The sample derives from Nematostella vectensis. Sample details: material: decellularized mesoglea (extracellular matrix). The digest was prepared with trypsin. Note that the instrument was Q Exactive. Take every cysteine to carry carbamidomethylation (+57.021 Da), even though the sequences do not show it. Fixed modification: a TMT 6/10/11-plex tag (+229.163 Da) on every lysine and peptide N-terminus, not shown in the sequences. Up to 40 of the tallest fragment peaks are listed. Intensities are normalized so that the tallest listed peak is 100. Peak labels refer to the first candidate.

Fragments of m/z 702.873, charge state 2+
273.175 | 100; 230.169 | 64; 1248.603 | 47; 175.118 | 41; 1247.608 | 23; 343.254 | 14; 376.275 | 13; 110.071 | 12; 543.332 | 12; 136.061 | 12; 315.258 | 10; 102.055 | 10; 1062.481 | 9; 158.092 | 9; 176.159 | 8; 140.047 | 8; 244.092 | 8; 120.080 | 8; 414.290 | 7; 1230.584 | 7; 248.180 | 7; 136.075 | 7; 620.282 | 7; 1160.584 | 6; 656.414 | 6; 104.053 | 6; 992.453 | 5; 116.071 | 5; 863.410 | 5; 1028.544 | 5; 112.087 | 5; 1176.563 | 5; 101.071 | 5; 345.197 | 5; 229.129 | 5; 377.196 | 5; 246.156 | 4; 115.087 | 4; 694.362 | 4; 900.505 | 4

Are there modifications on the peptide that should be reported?
No, none to report.

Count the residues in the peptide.
It has 10 residues.

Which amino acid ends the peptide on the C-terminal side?
The residue is arginine (R).

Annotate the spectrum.
y(1) at 175.118 | y(2) at 246.156 | y(3) at 377.196 | y(5) at 620.282 | y(9) at 1062.481 | b(1) at 343.254 | b(2) at 414.290 | b(3) at 543.332 | b(4) at 656.414 | b(7) at 1028.544 | y(1)-NH3 at 158.092 | y(2)-NH3 at 229.129 | a(1) at 315.258 | precursor-NH3^2+ at 694.362 | immonium E at 102.055 | immonium M at 104.053 | immonium R-NH3 at 112.087 | cleaved tag at 230.169

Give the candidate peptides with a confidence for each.
IAEIENEMAR
ID confidence: near certain, 99%
Not ruled out: -

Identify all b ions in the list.
b1, b2, b3, b4 and b7.

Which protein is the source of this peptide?
Developmentally-regulated GTP-binding protein 1 (NEMVEDRAFT_v1g208563, A7S8U7), residues 7 to 16.

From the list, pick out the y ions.
y1, y2, y3, y5 and y9.